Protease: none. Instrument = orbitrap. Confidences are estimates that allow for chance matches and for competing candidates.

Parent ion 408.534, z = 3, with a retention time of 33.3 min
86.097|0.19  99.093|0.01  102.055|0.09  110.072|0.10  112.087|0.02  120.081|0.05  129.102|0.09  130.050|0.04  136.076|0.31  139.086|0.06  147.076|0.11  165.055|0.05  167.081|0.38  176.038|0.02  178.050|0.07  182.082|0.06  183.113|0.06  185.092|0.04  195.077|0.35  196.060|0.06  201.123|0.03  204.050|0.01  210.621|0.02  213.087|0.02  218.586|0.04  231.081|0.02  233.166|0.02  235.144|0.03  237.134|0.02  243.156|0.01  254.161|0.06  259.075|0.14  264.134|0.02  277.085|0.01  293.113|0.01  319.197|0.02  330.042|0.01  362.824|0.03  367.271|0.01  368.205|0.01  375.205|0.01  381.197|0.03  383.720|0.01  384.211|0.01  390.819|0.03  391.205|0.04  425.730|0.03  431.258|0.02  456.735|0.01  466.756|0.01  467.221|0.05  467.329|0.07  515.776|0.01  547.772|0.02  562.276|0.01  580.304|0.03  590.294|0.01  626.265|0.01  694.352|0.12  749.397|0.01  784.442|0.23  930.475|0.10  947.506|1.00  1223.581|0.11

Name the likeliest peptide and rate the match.
EM[Oxidation]PRNLREY
P(correct): 99%

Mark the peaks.
947.506 -> y7, 136.076 -> immonium Y, 86.097 -> immonium L/I, 259.075 -> b2-H2O, 694.352 -> y5, 1223.581 -> p, 930.475 -> y7-NH3, 102.055 -> a1, 254.161 -> int(PR), 182.082 -> y1, 467.221 -> y3, 580.304 -> y4, 425.730 -> y6++, 112.087 -> immonium R-NH3, 547.772 -> y8++, 213.087 -> b2-CH4SO, 277.085 -> b2, 293.113 -> y2-H2O, 368.205 -> int(PRN), 626.265 -> b5-H2O, 515.776 -> y8-CH4SO++

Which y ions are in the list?
y1, y3, y4, y5, y6, y7 and y8.

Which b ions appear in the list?
b2.

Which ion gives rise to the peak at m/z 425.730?
It is y6++ at m/z 425.730: the last 6 residues (RNLREY), charge 2+.